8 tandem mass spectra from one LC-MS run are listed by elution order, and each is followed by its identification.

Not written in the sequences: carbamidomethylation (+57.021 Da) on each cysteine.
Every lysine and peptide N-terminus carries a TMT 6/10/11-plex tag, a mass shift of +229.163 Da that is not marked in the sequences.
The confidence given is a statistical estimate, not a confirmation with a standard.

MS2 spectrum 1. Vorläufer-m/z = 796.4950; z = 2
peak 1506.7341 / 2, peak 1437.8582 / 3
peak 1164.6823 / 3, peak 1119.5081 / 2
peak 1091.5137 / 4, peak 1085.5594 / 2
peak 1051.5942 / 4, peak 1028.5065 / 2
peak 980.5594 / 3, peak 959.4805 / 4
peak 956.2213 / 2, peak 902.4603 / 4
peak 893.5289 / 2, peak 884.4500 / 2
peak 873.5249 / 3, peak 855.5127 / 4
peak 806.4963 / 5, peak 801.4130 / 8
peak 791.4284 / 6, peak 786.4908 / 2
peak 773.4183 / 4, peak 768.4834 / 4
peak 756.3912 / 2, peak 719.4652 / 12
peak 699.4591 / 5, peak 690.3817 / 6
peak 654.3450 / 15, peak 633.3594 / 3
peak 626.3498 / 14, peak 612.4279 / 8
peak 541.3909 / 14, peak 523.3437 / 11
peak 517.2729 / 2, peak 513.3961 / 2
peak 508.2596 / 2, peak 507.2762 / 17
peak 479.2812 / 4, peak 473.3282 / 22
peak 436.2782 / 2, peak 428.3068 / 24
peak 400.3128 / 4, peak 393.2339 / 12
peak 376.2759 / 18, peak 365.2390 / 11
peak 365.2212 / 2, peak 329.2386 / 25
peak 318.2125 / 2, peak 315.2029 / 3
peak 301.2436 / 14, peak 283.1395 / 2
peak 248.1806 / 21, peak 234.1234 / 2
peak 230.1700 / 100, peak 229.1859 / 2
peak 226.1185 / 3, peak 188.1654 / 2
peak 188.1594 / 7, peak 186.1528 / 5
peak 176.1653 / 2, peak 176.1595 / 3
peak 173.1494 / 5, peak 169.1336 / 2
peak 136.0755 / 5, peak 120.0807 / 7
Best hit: VVLASSSPVFK [secure]
Molecular formula: C69[13C]8H128N14[15N]2O19 | Monoisotopic mass: 1590.9751 Da | Protein match: Kelch-like ECH-associated protein 1 (Keap1, P57790) | Protein positions: 98-108 | Organism: Rattus norvegicus | Observed mass: 1590.975 Da | Residues whose order the peaks leave open: P8-V9
Fragment annotation: y1 at 376.2759 | y2 at 523.3437 | y4 at 719.4652 | y5 at 806.4963 | y6 at 893.5289 | y7 at 980.5594 | y8 at 1051.5942 | y9 at 1164.6823 | b1 at 329.2386 | b2 at 428.3068 | b3 at 541.3909 | b4 at 612.4279 | b5 at 699.4591 | b6 at 786.4908 | b7 at 873.5249 | b6-18 at 768.4834 | b7-18 at 855.5127 | a1 at 301.2436 | a2 at 400.3128 | a3 at 513.3961 | F immonium at 120.0807 | whole tag at 230.1700

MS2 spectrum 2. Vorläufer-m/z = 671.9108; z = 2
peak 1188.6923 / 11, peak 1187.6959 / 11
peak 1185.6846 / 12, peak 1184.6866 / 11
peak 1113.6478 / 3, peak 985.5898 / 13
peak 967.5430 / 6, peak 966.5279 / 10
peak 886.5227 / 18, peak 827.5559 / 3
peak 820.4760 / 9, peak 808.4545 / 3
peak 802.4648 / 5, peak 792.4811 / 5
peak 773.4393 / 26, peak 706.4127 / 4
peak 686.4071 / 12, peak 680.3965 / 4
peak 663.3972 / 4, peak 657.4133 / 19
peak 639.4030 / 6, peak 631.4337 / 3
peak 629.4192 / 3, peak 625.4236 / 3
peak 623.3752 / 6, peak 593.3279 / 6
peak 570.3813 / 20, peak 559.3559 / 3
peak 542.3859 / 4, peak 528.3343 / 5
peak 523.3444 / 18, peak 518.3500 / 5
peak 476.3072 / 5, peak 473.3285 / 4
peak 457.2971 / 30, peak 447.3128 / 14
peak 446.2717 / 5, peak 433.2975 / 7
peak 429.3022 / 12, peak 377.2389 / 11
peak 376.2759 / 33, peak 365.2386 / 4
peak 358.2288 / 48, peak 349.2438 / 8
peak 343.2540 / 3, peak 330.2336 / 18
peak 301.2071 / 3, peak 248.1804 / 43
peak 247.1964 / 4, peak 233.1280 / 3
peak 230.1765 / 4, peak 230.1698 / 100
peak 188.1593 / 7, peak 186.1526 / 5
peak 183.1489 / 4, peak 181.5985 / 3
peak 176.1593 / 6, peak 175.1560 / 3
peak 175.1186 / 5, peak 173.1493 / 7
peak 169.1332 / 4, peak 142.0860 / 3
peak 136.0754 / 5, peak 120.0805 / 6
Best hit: QVLSYFK [secure]
Molecular formula: C59[13C]8H105N11[15N]2O15 | Monoisotopic mass: 1341.8062 Da | Protein match: Endothelial cell-selective adhesion molecule (Esam, Q6AYD4) | Protein positions: 86-92 | Organism: Rattus norvegicus | Observed mass: 1341.807 Da | Residues whose order the peaks leave open: none
Fragment annotation: y1 at 376.2759 | y2 at 523.3444 | y3 at 686.4071 | y4 at 773.4393 | y5 at 886.5227 | y6 at 985.5898 | b1 at 358.2288 | b2 at 457.2971 | b3 at 570.3813 | b4 at 657.4133 | b5 at 820.4760 | b6 at 967.5430 | b4-18 at 639.4030 | b5-18 at 802.4648 | a1 at 330.2336 | a2 at 429.3022 | a3 at 542.3859 | a4 at 629.4192 | a5 at 792.4811 | prec-17^2 at 663.3972 | F immonium at 120.0805 | Y immonium at 136.0754 | whole tag at 230.1698

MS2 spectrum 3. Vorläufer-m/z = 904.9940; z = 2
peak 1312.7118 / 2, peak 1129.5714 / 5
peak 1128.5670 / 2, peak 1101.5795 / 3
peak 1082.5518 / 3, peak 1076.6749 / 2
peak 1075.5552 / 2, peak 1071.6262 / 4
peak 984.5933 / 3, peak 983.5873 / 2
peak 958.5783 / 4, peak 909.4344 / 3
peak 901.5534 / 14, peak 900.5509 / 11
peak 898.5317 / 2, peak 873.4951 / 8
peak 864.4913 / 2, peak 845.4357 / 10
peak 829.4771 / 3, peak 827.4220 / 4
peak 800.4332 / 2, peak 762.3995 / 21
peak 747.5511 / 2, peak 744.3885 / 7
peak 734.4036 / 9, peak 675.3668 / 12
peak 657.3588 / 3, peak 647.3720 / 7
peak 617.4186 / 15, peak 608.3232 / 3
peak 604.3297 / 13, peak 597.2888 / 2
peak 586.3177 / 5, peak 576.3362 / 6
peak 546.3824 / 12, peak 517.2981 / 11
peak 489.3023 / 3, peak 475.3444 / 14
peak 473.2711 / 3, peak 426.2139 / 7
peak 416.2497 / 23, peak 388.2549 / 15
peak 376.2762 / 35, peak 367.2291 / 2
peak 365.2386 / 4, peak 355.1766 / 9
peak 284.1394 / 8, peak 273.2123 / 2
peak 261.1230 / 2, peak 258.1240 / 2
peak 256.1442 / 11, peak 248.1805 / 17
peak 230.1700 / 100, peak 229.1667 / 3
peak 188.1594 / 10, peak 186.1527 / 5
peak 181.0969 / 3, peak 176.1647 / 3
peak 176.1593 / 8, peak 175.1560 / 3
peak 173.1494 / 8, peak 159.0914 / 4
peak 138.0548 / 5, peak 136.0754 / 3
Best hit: WTSASM(ox)PWAAVK [secure]
Molecular formula: C78[13C]8H131N17[15N]2O21S | Monoisotopic mass: 1807.9697 Da | Protein match: Isoaspartyl peptidase/L-asparaginase (Asrgl1, Q8VI04) | Protein positions: 301-312 | Organism: Rattus norvegicus | Observed mass: 1807.973 Da | Residues whose order the peaks leave open: P7-W8
Fragment annotation: y1 at 376.2762 | y2 at 475.3444 | y3 at 546.3824 | y4 at 617.4186 | y6 at 900.5509 | b1 at 416.2497 | b2 at 517.2981 | b3 at 604.3297 | b4 at 675.3668 | b5 at 762.3995 | b6 at 909.4344 | y7-64 at 983.5873 | b3-18 at 586.3177 | b4-18 at 657.3588 | b5-18 at 744.3885 | b6-64 at 845.4357 | b8-64 at 1128.5670 | a1 at 388.2549 | a2 at 489.3023 | a3 at 576.3362 | a4 at 647.3720 | a5 at 734.4036 | int. PW-28 at 256.1442 | int. WA at 258.1240 | int. PW at 284.1394 | int. PWA at 355.1766 | int. PWAA at 426.2139 | W immonium at 159.0914 | whole tag at 230.1700

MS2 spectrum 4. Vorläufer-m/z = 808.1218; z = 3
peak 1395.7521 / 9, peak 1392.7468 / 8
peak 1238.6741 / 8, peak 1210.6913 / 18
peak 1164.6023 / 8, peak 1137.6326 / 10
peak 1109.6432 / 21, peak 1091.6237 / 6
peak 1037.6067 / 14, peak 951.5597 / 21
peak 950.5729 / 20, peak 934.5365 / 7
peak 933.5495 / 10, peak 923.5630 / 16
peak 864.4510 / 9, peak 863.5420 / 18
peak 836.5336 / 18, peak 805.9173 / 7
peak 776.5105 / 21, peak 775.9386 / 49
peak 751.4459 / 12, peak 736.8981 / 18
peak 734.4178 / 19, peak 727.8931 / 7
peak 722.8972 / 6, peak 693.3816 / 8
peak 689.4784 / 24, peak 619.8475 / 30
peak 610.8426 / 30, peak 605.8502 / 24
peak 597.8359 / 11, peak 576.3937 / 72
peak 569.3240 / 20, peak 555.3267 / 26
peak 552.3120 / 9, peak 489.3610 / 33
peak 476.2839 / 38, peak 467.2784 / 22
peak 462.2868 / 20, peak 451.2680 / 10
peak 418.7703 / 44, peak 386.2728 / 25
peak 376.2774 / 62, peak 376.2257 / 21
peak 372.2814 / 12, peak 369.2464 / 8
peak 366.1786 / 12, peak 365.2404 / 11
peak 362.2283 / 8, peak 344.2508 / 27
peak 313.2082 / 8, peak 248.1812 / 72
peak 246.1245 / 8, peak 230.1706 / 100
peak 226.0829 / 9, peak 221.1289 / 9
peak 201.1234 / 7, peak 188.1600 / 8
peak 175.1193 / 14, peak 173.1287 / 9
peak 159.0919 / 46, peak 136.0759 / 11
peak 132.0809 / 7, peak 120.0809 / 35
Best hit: RPPGNISWTFSSSSLSLK [secure]
Molecular formula: C104[13C]8H178N26[15N]2O31 | Monoisotopic mass: 2421.3422 Da | Protein match: Contactin-2 (Cntn2, P22063) | Protein positions: 916-933 | Organism: Rattus norvegicus | Observed mass: 2421.344 Da | Residues whose order the peaks leave open: P2-N5, I6-S7
Fragment annotation: y1 at 376.2774 | y2 at 489.3610 | y3 at 576.3937 | y4 at 689.4784 | y5 at 776.5105 | y6 at 863.5420 | y7 at 950.5729 | y8 at 1037.6067 | b1 at 386.2728 | b5 at 751.4459 | b5^2 at 376.2257 | b7 at 951.5597 | b7^2 at 476.2839 | b8 at 1137.6326 | b8^2 at 569.3240 | b9^2 at 619.8475 | b10^2 at 693.3816 | b11^2 at 736.8981 | b5-17 at 734.4178 | b7-18 at 933.5495 | b7-17 at 934.5365 | b7-18^2 at 467.2784 | b9-18^2 at 610.8426 | b11-18^2 at 727.8931 | a7 at 923.5630 | a8 at 1109.6432 | int. IS-28 at 173.1287 | int. IS at 201.1234 | int. PPGN at 366.1786 | F immonium at 120.0809 | W immonium at 159.0919 | whole tag at 230.1706

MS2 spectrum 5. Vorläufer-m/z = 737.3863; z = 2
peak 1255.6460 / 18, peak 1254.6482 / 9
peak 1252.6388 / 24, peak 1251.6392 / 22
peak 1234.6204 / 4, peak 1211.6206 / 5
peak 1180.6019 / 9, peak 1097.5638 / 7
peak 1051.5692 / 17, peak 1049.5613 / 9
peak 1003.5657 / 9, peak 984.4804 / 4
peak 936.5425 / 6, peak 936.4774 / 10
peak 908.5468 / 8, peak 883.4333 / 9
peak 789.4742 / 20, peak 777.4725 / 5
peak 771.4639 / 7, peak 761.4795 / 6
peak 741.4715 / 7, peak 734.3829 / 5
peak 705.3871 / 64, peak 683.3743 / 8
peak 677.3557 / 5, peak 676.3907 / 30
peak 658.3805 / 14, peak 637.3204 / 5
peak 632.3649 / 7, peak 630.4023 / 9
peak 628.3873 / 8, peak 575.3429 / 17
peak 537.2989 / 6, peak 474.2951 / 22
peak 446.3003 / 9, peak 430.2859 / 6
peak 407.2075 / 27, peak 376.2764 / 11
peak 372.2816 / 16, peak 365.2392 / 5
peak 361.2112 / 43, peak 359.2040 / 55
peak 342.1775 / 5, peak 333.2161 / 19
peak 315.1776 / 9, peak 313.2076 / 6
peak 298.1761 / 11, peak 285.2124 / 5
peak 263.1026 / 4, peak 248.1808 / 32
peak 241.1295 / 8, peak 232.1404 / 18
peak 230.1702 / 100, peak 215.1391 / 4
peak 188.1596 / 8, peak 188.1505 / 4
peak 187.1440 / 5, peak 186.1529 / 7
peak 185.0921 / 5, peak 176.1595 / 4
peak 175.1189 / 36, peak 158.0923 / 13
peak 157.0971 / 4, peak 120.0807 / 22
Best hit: MITTLFDTM(ox)R [secure]
Molecular formula: C61[13C]4H109N14[15N]O19S2 | Monoisotopic mass: 1472.7570 Da | Protein match: Glutamate receptor ionotropic, delta-2 (Grid2, Q63226) | Protein positions: 207-216 | Organism: Rattus norvegicus | Observed mass: 1472.758 Da | Residues whose order the peaks leave open: T8-M9
Fragment annotation: y1 at 175.1189 | b1 at 361.2112 | b2 at 474.2951 | b3 at 575.3429 | b4 at 676.3907 | b5 at 789.4742 | b6 at 936.5425 | b7 at 1051.5692 | y1-17 at 158.0923 | y3-64 at 359.2040 | y6-64 at 734.3829 | y8-64 at 936.4774 | y9-64 at 1049.5613 | b4-18 at 658.3805 | b5-18 at 771.4639 | a1 at 333.2161 | a2 at 446.3003 | a5 at 761.4795 | a6 at 908.5468 | prec-64^2 at 705.3871 | F immonium at 120.0807 | whole tag at 230.1702

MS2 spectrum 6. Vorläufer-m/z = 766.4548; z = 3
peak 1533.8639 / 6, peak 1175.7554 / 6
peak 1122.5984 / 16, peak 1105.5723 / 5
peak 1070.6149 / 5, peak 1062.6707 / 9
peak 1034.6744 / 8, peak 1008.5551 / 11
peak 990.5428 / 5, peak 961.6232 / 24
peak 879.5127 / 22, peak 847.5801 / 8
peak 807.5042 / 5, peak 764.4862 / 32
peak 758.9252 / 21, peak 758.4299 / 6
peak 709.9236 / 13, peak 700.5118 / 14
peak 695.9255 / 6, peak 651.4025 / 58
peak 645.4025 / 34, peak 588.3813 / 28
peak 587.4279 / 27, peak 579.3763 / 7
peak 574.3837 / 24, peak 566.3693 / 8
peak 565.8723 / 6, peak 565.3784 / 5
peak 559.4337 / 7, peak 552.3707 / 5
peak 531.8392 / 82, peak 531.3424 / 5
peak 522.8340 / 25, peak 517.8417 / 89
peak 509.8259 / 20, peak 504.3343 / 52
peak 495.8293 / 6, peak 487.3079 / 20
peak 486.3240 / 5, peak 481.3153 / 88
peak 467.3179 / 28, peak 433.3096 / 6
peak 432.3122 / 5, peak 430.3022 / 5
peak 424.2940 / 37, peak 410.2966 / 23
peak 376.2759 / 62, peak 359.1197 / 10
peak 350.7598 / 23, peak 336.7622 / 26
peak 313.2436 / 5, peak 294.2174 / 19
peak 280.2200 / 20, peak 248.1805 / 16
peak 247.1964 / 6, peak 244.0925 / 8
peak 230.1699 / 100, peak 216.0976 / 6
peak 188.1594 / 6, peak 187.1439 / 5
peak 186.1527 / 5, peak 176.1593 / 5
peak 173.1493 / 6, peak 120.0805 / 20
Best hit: KLFNTLNEDLFQK [secure]
Molecular formula: C98[13C]12H176N21[15N]3O28 | Monoisotopic mass: 2296.3400 Da | Protein match: Heat shock 70 kDa protein 13 (Hspa13, O35162) | Protein positions: 368-380 | Organism: Rattus norvegicus | Observed mass: 2296.343 Da | Residues whose order the peaks leave open: none
Fragment annotation: y1 at 376.2759 | y2 at 504.3343 | y3 at 651.4025 | y4 at 764.4862 | y5 at 879.5127 | y6 at 1008.5551 | y7 at 1122.5984 | b1 at 587.4279 | b1^2 at 294.2174 | b2 at 700.5118 | b2^2 at 350.7598 | b3 at 847.5801 | b3^2 at 424.2940 | b4 at 961.6232 | b4^2 at 481.3153 | b5 at 1062.6707 | b5^2 at 531.8392 | b6 at 1175.7554 | b6^2 at 588.3813 | b7^2 at 645.4025 | b8^2 at 709.9236 | b9 at 1533.8639 | y2-18 at 486.3240 | y2-17 at 487.3079 | y6-18 at 990.5428 | y7-17 at 1105.5723 | b5-18^2 at 522.8340 | b6-18^2 at 579.3763 | b9-18^2 at 758.4299 | b9-17^2 at 758.9252 | a1 at 559.4337 | a5 at 1034.6744 | int. NT at 216.0976 | int. NE at 244.0925 | int. NED at 359.1197 | F immonium at 120.0805 | whole tag at 230.1699

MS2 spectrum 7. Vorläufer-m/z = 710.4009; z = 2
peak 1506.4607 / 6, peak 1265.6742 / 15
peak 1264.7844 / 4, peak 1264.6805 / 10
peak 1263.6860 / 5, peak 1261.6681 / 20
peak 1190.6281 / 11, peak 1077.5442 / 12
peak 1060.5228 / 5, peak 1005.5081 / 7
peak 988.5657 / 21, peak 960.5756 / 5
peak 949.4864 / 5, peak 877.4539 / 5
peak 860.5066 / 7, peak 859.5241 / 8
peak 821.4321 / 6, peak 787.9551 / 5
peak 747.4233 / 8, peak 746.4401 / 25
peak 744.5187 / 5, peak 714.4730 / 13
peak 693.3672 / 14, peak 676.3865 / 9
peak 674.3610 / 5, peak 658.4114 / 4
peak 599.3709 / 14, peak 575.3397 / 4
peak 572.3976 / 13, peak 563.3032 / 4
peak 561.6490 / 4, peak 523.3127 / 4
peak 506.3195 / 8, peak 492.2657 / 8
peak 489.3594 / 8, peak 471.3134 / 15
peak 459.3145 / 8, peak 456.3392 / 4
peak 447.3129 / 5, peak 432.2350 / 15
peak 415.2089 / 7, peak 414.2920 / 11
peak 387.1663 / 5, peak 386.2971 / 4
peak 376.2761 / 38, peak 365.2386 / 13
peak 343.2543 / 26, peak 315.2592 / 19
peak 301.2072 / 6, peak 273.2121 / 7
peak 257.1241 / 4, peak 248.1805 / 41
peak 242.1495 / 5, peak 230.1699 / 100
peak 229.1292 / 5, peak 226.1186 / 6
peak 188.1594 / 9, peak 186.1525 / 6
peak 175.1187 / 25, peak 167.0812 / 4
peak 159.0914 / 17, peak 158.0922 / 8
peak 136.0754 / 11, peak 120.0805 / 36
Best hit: LQQFLEWAR [secure]
Molecular formula: C64[13C]4H103N16[15N]O16 | Monoisotopic mass: 1418.7873 Da | Observed mass: 1418.787 Da | Residues whose order the peaks leave open: W7-A8
Fragment annotation: y1 at 175.1187 | y3 at 432.2350 | y5 at 674.3610 | y6 at 821.4321 | y7 at 949.4864 | y8 at 1077.5442 | b1 at 343.2543 | b2 at 471.3134 | b3 at 599.3709 | b4 at 746.4401 | b5 at 859.5241 | b6 at 988.5657 | y1-17 at 158.0922 | y2-17 at 229.1292 | y3-17 at 415.2089 | y8-17 at 1060.5228 | a1 at 315.2592 | a6 at 960.5756 | int. EWA at 387.1663 | F immonium at 120.0805 | W immonium at 159.0914 | whole tag at 230.1699

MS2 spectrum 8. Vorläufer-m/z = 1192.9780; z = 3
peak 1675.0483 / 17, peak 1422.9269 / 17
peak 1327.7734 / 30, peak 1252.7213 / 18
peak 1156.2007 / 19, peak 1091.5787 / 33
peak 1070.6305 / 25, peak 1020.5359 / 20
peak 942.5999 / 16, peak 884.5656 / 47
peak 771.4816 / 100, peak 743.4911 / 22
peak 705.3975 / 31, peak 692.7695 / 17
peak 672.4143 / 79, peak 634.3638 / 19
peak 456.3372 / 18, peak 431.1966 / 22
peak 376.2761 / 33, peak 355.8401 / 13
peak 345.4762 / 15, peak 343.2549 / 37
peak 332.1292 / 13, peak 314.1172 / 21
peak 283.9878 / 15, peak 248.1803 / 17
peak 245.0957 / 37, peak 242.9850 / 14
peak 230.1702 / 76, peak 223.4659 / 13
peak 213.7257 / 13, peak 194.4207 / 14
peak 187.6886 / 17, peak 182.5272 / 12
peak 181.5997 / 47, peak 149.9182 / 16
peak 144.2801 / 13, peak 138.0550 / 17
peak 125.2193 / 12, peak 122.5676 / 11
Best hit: LISEVIGESLGIPM(ox)SVLM(ox)GANIASEVAEEK [probable]
Molecular formula: C150[13C]8H268N34[15N]2O52S2 | Monoisotopic mass: 3575.9084 Da | Protein match: Glycerol-3-phosphate dehydrogenase [NAD(+)], cytoplasmic (Gpd1, O35077) | Protein positions: 131-160 | Organism: Rattus norvegicus | Observed mass: 3575.912 Da | Residues whose order the peaks leave open: S3-E4, G7-E8, S9-G11, I12-I22, S24-V26
Fragment annotation: y1 at 376.2761 | y3 at 634.3638 | y4 at 705.3975 | y7 at 1020.5359 | y8 at 1091.5787 | b1 at 343.2549 | b2 at 456.3372 | b4 at 672.4143 | b5 at 771.4816 | b6 at 884.5656 | b8 at 1070.6305 | b11 at 1327.7734 | a5 at 743.4911 | int. PM(ox) at 245.0957 | int. PM(ox)S-18 at 314.1172 | int. PM(ox)S at 332.1292 | int. PM(ox)SV at 431.1966 | whole tag at 230.1702

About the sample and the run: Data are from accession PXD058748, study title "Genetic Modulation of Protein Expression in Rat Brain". Species: Rattus norvegicus. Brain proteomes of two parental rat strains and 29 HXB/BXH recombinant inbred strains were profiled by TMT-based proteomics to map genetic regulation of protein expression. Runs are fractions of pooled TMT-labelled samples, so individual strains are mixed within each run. Sample details: material: whole brain. The enzyme used for digestion was trypsin. Run on Orbitrap Fusion, fragmented with HCD.